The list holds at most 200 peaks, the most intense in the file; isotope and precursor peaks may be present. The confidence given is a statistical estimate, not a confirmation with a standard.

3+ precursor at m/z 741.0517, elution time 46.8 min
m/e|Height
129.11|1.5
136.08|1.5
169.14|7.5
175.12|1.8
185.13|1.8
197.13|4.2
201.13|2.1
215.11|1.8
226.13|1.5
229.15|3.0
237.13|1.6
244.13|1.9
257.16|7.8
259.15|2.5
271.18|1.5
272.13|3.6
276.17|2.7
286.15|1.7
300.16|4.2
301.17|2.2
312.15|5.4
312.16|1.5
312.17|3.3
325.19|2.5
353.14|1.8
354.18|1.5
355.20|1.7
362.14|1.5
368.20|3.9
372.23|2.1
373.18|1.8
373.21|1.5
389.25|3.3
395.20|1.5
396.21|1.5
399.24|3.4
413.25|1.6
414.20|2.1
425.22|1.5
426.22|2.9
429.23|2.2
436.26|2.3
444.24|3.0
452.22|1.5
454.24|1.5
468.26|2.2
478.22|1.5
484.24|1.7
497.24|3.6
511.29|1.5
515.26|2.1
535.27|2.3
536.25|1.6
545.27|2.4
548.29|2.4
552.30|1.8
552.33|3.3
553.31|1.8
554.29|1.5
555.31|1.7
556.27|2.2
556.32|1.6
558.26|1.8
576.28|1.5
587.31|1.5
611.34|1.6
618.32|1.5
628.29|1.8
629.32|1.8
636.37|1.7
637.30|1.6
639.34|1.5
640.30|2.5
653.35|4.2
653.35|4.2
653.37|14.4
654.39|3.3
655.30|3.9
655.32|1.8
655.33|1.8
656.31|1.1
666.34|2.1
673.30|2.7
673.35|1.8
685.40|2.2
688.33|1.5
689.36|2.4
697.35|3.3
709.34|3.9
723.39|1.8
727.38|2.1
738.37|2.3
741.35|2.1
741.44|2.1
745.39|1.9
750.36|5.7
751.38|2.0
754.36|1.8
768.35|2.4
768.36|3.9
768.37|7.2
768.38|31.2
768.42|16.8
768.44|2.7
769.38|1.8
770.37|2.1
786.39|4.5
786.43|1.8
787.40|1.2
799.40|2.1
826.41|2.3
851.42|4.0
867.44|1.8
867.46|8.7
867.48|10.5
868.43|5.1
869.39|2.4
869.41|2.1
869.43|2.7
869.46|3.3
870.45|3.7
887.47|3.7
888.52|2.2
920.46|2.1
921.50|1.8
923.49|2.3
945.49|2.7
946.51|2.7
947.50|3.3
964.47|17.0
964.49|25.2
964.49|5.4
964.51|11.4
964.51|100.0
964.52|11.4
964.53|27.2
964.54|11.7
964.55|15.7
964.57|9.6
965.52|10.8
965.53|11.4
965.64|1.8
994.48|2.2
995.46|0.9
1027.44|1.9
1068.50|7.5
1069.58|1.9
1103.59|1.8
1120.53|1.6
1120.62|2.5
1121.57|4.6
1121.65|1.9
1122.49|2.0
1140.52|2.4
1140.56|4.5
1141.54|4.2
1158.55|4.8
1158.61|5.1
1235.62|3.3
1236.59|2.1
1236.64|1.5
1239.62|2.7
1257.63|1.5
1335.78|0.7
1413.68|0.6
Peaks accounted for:
m/z 175.12: y1 +R
m/z 276.17: y2 +T
m/z 389.25: y3 +L
m/z 552.33: y4 +Y
m/z 653.37: y5 +T
m/z 768.38: y6 +D
m/z 867.46: y7 +V
m/z 964.51: y8 +P
m/z 1120.62: y10 +GV
m/z 1235.62: y11 +D
m/z 618.32: y11 2+
m/z 414.20: b5
m/z 515.26: b6 +T
m/z 673.30: b8 +GT
m/z 786.39: b9 +L
m/z 887.47: b10 +T
m/z 1158.55: b13 +VDG
m/z 1257.63: b14 +V
m/z 372.23: y3-NH3
m/z 750.36: y6-H2O
m/z 751.38: y6-NH3
m/z 425.22: y7-H2O 2+
m/z 946.51: y8-H2O
m/z 947.50: y8-NH3
m/z 1103.59: y10-NH3
m/z 709.34: y13-H2O 2+
m/z 497.24: b6-H2O
m/z 655.30: b8-H2O
m/z 869.43: b10-H2O
m/z 1140.56: b13-H2O
m/z 1239.62: b14-H2O
m/z 272.13: VDG internal
m/z 312.15: PVD internal
m/z 373.18: TVDG internal
m/z 373.21: TGTL internal
m/z 429.23: LTVD internal
m/z 769.38: y6 13C
m/z 787.40: b9 13C
m/z 1236.64: y11 13C
Match: AGGVETGTLTVDGVPVDTYLTR
Match confidence: firm
Theoretical neutral mass: 2220.1274 Da; Matched intensity: 36%; Backbone bonds with an ion: 16 of 21; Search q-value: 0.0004; Protein: V-type proton ATPase subunit C (LOC100273246, B4FSJ1); Species: Zea mays; Residues whose order the peaks leave open: A1-E5, G7-T8

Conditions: The study covers Arabidopsis thaliana and Zea mays. The digest was prepared with trypsin. The mass spectrometer used for acquisition was TripleTOF 5600.